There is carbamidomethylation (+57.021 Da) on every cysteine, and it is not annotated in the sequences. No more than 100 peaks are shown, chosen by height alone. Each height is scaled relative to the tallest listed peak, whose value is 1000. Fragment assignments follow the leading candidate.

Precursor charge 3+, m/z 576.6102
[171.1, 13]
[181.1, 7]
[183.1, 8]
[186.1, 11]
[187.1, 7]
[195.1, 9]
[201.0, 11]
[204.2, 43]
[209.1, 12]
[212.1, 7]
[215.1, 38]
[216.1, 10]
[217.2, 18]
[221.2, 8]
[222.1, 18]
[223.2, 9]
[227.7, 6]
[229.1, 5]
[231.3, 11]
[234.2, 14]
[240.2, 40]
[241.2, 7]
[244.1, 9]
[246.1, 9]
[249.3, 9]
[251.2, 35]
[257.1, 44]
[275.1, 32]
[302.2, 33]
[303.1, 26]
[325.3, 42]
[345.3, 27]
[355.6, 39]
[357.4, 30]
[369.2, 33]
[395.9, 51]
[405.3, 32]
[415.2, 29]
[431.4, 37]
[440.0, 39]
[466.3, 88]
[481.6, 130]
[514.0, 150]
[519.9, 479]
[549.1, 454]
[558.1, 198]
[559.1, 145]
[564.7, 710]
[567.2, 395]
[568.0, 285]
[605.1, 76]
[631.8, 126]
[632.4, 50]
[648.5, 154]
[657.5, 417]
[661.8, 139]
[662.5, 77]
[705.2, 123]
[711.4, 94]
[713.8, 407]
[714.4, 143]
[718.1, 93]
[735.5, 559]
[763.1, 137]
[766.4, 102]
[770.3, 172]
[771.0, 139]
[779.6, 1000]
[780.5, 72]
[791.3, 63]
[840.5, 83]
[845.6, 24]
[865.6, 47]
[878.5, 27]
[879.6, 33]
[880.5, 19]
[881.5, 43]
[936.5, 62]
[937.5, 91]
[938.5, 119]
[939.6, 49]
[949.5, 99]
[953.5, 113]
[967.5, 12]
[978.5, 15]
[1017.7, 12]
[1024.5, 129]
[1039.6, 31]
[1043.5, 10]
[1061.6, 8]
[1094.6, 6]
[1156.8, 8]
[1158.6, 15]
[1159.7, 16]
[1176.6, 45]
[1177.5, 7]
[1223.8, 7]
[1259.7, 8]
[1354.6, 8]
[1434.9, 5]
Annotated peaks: 779.6 (y(14)²⁺); 519.9 (y(14)³⁺ or y(10)²⁺); 657.5 (y(12)²⁺); 713.8 (y(13)²⁺ or b(13)²⁺); 770.3 (y(14)-H2O²⁺); 648.5 (y(12)-H2O²⁺); 763.1 (b(14)²⁺); 481.6 (b(9)²⁺); 631.8 (b(12)²⁺); 938.5 (y(9)); 766.4 (y(7)); 466.3 (y(4)); 791.3 (b(15)²⁺); 395.9 (b(7)²⁺); 939.6 (y(9) isotope); 1176.6 (y(11)); 881.5 (y(8)); 204.2 (y(2)); 302.2 (b(3)); 1039.6 (y(10)); 1177.5 (y(11) isotope)
Candidate: GLMIHHTGDANDYVGK (confidence 99%)
Chemical formula: C74H114N22O24S
Calculated monoisotopic mass: 1726.8097 Da
Mass error: -0.5 ppm
Cleavages seen: 11 of 15
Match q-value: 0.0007
Protein: Glutamate synthase, large subunit (gltB, A0A0H3KEH4)
Position in protein: 1280-1295
Precursor neutral mass: 1726.809 Da
Stretches of unproven order: G1-L2, A10-D12, Y13-V14

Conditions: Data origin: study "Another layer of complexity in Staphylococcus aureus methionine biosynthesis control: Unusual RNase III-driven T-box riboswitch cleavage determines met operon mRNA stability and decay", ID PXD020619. Taxon: Staphylococcus aureus subsp. aureus str. Newman. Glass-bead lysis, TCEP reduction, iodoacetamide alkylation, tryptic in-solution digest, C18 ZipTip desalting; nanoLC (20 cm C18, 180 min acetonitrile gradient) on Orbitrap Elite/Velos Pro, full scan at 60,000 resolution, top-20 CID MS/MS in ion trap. Recorded for this sample: strain: Newman; material: cells; medium: chemically defined medium without methionine; treatment: methionine addition after methionine deprivation; dose: 10 mM methionine. For digestion, trypsin was used. Fragment tolerance: 0.5 m/z.